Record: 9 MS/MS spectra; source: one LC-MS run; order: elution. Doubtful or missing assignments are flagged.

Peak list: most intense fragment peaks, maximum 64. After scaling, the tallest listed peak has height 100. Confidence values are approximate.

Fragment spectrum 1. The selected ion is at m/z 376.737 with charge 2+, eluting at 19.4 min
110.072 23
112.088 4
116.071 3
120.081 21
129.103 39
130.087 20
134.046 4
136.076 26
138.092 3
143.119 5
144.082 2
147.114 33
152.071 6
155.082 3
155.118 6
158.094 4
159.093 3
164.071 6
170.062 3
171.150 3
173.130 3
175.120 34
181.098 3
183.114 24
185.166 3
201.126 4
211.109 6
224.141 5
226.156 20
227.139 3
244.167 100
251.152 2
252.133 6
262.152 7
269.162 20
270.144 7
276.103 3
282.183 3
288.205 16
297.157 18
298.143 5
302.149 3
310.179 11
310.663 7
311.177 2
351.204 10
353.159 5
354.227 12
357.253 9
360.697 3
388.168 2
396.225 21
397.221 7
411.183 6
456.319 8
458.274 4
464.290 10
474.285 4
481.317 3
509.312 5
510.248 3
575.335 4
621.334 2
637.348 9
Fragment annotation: 129.103 (y(1)-H2O+), 130.087 (y(1)-NH3+), 147.114 (y(1)+), 226.156 (y(2)-H2O+), 227.139 (y(2)-NH3+), 244.167 (y(2)+), 269.162 (a(3)+), 282.183 (internal T(-18.01)VV), 297.157 (b(3)+), 357.253 (y(3)+), 396.225 (b(4)+), 456.319 (y(4)+), 481.317 (a(5)+), 509.312 (b(5)+)
Likeliest peptide: NT(-18.01)VVIPK
Chance of being right: 85%
Alternative assignments: none close
Mods: dehydration on T2
Backbone bonds with an ion: 4 of 6

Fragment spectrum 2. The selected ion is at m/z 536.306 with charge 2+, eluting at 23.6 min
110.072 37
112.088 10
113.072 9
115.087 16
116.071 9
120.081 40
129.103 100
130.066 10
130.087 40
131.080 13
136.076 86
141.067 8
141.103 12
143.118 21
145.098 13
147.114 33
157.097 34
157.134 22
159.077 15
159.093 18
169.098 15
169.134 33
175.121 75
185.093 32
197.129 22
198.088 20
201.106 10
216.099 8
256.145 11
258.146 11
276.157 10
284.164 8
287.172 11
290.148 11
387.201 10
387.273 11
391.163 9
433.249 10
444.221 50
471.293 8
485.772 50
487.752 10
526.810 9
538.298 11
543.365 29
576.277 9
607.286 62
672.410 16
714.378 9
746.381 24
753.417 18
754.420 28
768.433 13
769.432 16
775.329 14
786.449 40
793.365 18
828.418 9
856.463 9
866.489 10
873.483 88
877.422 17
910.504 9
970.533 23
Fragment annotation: 112.088 (immonium R-NH3), 169.134 (a(2)+), 175.121 (y(1)+), 197.129 (b(2)+), 284.164 (b(3)+), 387.273 (y(3)+), 485.772 (y(9)++), 543.365 (y(5)+), 672.410 (y(6)+), 768.433 (y(7)-H2O+), 769.432 (y(7)-NH3+), 786.449 (y(7)+), 856.463 (y(8)-NH3+), 873.483 (y(8)+), 970.533 (y(9)+)
Likeliest peptide: VPSNEGVLVR picked at isotope +2
Chance of being right: 99%
Alternative assignments: none close
Mods: none
Backbone bonds with an ion: 7 of 9

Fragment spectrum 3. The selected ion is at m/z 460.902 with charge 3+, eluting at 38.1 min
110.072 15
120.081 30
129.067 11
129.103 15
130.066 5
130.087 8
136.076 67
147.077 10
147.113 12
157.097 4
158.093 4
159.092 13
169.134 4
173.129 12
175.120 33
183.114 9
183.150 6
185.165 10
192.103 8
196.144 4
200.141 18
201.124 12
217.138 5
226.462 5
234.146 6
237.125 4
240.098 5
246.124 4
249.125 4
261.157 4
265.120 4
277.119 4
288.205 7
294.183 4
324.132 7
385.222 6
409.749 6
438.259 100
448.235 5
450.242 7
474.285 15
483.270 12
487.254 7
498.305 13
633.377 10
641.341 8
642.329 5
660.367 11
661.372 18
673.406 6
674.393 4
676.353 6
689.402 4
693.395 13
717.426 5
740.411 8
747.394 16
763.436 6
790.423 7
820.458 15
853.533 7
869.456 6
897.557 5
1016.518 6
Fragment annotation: 110.072 (immonium H), 120.081 (immonium F), 136.076 (immonium Y), 158.093 (y(1)-NH3+), 175.120 (y(1)+), 237.125 (a(2)+), 265.120 (b(2)+), 288.205 (y(2)+), 641.341 (y(5)+), 740.411 (y(6)+), 869.456 (y(7)+), 1016.518 (y(8)+)
Likeliest peptide: YTVFEVSEHLR picked at isotope +1
Chance of being right: 90%
Alternative assignments: none close
Mods: none
Backbone bonds with an ion: 7 of 10

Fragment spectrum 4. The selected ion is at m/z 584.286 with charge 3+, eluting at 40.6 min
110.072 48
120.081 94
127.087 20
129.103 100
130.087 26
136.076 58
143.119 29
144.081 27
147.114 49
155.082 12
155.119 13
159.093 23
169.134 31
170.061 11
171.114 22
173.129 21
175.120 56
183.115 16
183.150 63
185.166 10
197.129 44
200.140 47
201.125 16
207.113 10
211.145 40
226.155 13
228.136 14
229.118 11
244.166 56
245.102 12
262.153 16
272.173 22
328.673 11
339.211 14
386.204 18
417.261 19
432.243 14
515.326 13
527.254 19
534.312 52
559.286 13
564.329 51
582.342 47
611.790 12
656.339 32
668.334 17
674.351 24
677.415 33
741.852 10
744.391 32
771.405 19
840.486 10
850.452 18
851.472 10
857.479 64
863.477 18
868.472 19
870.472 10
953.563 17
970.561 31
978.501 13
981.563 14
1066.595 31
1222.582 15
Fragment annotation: 120.081 (immonium F), 143.119 (a(2)+), 171.114 (b(2)+), 175.120 (y(1)+), 339.211 (y(5)++), 417.261 (y(3)+), 432.243 (y(7)++), 527.254 (y(13)+++), 564.329 (y(4)+), 611.790 (y(10)++), 668.334 (y(11)++), 677.415 (y(5)+), 741.852 (y(12)++), 863.477 (y(7)+), 978.501 (y(8)+), 1222.582 (y(10)+)
Likeliest peptide: IGPM(+15.99)LDEDGELFNKR picked at isotope +1
Chance of being right: 98%
Alternative assignments: none close
Mods: oxidation on M4
Backbone bonds with an ion: 10 of 14

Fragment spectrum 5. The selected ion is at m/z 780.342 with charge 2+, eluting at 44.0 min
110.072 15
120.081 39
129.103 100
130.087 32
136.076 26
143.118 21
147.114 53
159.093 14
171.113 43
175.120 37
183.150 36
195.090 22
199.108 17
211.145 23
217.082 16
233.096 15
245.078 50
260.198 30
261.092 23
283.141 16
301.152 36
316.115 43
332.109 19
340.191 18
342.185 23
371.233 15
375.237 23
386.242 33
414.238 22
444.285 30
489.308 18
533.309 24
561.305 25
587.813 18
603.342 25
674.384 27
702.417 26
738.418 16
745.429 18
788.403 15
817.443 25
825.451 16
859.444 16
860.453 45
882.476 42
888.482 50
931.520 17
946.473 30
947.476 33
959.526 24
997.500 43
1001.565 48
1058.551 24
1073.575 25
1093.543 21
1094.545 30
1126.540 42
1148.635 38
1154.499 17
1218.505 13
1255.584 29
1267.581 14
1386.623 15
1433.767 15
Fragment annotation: none
Likeliest peptide: unknown

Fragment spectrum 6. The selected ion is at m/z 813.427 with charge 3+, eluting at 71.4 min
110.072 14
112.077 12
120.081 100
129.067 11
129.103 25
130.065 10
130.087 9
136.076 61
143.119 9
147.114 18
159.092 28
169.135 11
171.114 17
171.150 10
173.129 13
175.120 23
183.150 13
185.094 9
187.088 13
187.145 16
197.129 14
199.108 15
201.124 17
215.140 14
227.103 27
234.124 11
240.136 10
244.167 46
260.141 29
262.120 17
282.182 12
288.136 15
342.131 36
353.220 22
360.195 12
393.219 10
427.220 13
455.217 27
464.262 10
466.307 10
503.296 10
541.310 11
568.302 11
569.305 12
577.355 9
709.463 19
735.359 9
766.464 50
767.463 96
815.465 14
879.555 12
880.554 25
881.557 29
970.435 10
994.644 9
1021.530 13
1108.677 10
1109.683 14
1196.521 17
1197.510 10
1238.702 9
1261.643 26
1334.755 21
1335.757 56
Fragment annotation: 120.081 (immonium F), 129.103 (y(1)-H2O+), 130.087 (y(1)-NH3+), 136.076 (immonium Y), 147.114 (y(1)+), 173.129 (a(2)+), 201.124 (b(2)+), 240.136 (b(3)-H2O+), 244.167 (y(2)+), 282.182 (internal PAL), 353.220 (internal APAL), 466.307 (internal PALAI), 709.463 (y(7)+), 881.557 (y(9)+), 1196.521 (b(12)+)
Likeliest peptide: ISGYADAAQAPELFTTAPALAIPK + a sodium ion in place of a proton (+21.982 Da) (site open)
Chance of being right: 40%
Alternative assignments: none close

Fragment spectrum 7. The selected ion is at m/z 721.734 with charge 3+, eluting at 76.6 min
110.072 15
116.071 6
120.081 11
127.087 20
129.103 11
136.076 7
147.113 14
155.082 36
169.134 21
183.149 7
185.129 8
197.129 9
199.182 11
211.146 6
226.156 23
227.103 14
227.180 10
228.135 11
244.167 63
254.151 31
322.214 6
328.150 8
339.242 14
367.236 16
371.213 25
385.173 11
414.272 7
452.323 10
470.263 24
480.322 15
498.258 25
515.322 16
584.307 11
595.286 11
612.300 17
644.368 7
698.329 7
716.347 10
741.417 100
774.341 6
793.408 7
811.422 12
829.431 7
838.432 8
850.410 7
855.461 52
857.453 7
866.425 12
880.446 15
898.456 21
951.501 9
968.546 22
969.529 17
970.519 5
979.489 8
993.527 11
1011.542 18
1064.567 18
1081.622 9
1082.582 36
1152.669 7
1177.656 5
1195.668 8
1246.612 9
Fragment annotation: 110.072 (immonium H), 129.103 (y(1)-H2O+), 147.113 (y(1)+), 226.156 (y(2)-H2O+), 228.135 (b(2)+), 244.167 (y(2)+), 339.242 (y(3)-H2O+)
Likeliest peptide: NLQISLNLSHNHLHGQLPK
Chance of being right: 30%
Alternative assignments: none close

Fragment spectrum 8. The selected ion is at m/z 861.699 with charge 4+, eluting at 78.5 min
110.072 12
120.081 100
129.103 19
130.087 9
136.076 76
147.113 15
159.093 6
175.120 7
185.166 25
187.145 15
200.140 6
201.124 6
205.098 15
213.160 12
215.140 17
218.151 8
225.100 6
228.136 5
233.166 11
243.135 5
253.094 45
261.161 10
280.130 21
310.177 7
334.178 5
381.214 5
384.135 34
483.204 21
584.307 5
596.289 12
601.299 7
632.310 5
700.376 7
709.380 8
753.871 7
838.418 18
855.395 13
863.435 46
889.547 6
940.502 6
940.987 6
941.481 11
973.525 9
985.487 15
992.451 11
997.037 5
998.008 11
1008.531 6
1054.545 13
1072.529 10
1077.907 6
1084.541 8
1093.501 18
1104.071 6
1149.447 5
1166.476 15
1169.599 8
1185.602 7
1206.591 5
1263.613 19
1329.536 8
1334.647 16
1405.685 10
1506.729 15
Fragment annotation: none
Likeliest peptide: unassigned

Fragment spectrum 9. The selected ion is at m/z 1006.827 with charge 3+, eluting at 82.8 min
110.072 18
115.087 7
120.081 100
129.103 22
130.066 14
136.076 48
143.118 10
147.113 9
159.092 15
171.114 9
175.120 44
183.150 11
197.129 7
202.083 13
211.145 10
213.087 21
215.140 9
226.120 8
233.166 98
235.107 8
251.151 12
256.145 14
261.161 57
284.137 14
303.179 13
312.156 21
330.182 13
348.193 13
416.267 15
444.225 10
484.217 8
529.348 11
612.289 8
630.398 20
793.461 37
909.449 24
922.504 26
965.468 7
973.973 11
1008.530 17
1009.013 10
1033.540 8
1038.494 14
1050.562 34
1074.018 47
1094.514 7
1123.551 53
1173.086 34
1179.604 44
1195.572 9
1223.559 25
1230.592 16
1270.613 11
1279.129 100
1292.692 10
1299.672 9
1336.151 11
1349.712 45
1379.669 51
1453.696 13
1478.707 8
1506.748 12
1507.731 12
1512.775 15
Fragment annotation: 120.081 (immonium F), 136.076 (immonium Y), 143.118 (internal VA-CO), 159.092 (immonium W), 171.114 (internal VA), 175.120 (y(1)+), 197.129 (internal TL-H2O), 202.083 (internal SN), 213.087 (internal PD), 215.140 (internal TL), 233.166 (a(2)+), 235.107 (internal FS), 261.161 (b(2)+), 303.179 (y(2)+), 312.156 (internal PDV), 330.182 (b(3)-H2O+), 348.193 (b(3)+), 416.267 (y(3)+), 444.225 (b(4)-H2O+), 529.348 (y(4)+), 630.398 (y(5)+), 793.461 (y(6)+), 922.504 (y(7)+), 965.468 (y(15)-NH3++), 973.973 (y(15)++), 1033.540 (y(8)-NH3+), 1038.494 (y(16)++), 1050.562 (y(8)+), 1074.018 (y(17)++), 1123.551 (y(18)++), 1173.086 (y(19)++), 1179.604 (y(9)+), 1195.572 (a(11)+), 1223.559 (b(11)+), 1230.592 (y(20)++), 1270.613 (y(21)-NH3++), 1279.129 (y(21)++), 1292.692 (y(10)+), 1336.151 (y(22)++), 1349.712 (y(11)+), 1379.669 (y(23)++), 1512.775 (y(12)+)
Likeliest peptide: IFSNPDVVAEEPWYGIEQEYTLLQR with a sodium ion in place of a proton (+21.982 Da) (unlocalised)
Chance of being right: 90%
Alternative assignments: none close

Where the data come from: Protein cleavage by trypsin. The peptide ions were fragmented by HCD.